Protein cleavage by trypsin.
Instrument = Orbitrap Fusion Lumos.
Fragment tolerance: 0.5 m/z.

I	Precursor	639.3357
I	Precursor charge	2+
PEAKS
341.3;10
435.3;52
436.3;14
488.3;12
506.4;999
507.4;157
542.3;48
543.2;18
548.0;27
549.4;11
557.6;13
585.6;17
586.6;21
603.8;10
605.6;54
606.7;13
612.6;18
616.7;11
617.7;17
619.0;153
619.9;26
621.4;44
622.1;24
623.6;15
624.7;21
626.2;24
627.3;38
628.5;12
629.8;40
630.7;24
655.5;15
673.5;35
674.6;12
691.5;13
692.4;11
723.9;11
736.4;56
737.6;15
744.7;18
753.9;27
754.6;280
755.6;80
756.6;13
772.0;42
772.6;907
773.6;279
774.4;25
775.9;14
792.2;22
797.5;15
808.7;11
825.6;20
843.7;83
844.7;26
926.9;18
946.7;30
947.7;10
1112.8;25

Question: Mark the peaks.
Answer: y4 (435.3); y5 (506.4); y6 (605.6); y7 (736.4); y9 (946.7); b5 (542.3); b6 (673.5); b7 (772.6); b8 (843.7); b11 (1112.8); b7-H2O (754.6); y4 M+1 (436.3); y5 M+1 (507.4); b5 M+1 (543.2); y6 M+1 (606.7); b6 M+1 (674.6); y7 M+1 (737.6); b7-H2O M+1 (755.6); b7 M+1 (773.6); b8 M+1 (844.7); y9 M+1 (947.7)

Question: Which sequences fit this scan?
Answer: ISMPIMVAPTAF - 0.99

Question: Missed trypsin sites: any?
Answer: None present.